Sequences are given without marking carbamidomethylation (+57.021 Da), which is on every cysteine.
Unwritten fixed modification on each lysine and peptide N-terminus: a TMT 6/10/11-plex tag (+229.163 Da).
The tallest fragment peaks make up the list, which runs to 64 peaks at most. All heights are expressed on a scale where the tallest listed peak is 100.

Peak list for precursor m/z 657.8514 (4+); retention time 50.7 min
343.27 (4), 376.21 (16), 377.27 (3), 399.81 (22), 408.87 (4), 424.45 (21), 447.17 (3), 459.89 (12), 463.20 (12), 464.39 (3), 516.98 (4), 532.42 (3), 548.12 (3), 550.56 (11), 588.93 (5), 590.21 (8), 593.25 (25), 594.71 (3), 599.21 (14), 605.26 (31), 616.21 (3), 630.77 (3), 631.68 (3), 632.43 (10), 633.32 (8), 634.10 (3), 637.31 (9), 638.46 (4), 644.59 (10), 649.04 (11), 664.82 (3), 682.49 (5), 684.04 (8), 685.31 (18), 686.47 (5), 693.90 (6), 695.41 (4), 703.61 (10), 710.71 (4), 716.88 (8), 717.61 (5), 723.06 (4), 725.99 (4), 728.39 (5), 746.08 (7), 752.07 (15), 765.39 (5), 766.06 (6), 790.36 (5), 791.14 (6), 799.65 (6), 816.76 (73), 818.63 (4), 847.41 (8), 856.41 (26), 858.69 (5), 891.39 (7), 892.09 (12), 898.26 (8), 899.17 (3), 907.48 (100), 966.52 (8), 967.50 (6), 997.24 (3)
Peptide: DDGVSIPGEYTSFLAPISSSK [very strong]
Calculated monoisotopic mass: 2627.3736 Da
Mass error: +1.1 ppm
Explained intensity: 36%
Bond coverage: 9 of 20
Order taken from the database: D1-V4, S5-I6, P7-E9, T11-L14, P16-I17
Annotated peaks: y15++ (907.48), b14++ (856.41), y6++ (424.45), b5-H2O (685.31), y1 (376.21), y2 (463.20), y4 (637.31), y11++ (684.04), y6 (847.41), y12++ (765.39), b5-H2O isotope (686.47), y4 isotope (638.46), b4 (616.21), y2 isotope (464.39), y1 isotope (377.27)

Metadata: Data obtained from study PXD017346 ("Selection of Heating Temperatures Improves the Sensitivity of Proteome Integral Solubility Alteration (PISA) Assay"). Sample origin: Homo sapiens. Conditions of this sample: material: cell line lysate. Digestion: trypsin. Mass spectrometer: Orbitrap Fusion. Fragmentation method: CID. Fragment tolerance: 0.5 m/z.